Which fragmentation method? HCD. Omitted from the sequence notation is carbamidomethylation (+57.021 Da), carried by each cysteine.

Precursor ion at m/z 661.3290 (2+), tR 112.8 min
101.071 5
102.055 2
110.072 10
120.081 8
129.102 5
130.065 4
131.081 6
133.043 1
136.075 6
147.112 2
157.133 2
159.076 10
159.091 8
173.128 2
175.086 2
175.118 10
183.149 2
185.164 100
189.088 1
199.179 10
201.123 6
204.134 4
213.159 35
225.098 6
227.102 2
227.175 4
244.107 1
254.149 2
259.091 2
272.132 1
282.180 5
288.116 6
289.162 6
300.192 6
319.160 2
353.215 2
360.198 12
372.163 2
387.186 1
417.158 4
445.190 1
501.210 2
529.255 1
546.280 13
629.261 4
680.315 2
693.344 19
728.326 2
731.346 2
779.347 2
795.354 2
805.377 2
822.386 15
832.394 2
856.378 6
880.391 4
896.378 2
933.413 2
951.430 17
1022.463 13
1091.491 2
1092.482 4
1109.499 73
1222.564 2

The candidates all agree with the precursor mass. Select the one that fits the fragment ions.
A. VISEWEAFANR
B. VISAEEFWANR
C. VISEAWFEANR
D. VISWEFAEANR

Candidate B. The b and y ion matches total 8 for A, 11 for B, 9 for C and 8 for D.

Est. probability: 99%
Labelled peaks: 185.16 -> a2 | 1109.50 -> y9 | 213.16 -> b2 | 693.34 -> y5 | 951.43 -> y7 | 822.39 -> y6 | 546.28 -> y4 | 1022.46 -> y8 | 360.20 -> y3 | 175.12 -> y1 | 159.08 -> int. SA | 120.08 -> Imm-F | 159.09 -> Imm-W | 288.12 -> int. SAE | 131.08 -> int. SA-CO | 289.16 -> y2 | 201.12 -> int. IS | 300.19 -> b3 | 282.18 -> b3-H2O | 417.16 -> int. SAEE | 933.41 -> y7-H2O | 259.09 -> int. EE | 173.13 -> int. IS-CO | 353.22 -> b4-H2O | 372.16 -> int. WAN | 1091.49 -> y9-H2O | 102.06 -> Imm-E | 272.13 -> y2-NH3 | 529.26 -> y4-NH3